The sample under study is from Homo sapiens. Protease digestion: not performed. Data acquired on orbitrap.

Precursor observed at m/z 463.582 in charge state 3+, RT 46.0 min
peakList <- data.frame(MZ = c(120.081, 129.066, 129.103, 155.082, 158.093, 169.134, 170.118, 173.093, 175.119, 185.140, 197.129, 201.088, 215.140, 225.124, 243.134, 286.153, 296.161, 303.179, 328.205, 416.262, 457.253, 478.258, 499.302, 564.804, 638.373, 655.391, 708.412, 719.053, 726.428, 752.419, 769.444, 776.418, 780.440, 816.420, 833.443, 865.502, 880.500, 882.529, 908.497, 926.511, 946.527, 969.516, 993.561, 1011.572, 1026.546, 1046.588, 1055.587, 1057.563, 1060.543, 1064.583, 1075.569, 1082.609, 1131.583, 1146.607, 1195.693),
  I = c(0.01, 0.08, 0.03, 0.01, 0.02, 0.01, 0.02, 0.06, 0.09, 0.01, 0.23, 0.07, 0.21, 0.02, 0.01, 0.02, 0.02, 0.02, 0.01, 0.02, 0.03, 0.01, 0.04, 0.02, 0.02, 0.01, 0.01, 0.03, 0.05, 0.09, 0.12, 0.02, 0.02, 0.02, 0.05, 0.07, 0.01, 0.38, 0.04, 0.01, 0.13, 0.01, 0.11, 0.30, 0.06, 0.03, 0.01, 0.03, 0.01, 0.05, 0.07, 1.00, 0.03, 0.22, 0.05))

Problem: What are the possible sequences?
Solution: EIAEINRM[+15.9949]IQR
Probability correct: 85%
Also possible: EIAELNRM[+15.9949]IQR (15%)

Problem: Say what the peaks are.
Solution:
175.119	y1
303.179	y2
416.262	y3
833.443	y6
946.527	y7
1075.569	y8
1146.607	y9
243.134	b2
158.093	y1-NH3
286.153	y2-NH3
499.302	y4-CH4SO
769.444	y6-CH4SO
816.420	y6-NH3
882.529	y7-CH4SO
1011.572	y8-CH4SO
1057.563	y8-H2O
1082.609	y9-CH4SO
564.804	y9-H2O^2
1195.693	y10-CH4SO
225.124	b2-H2O
296.161	b3-H2O
215.140	a2

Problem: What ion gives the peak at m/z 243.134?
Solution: The peak at m/z 243.134 is the ion b2, which here means the first 2 residues (EI), charge 1+.

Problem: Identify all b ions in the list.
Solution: b2.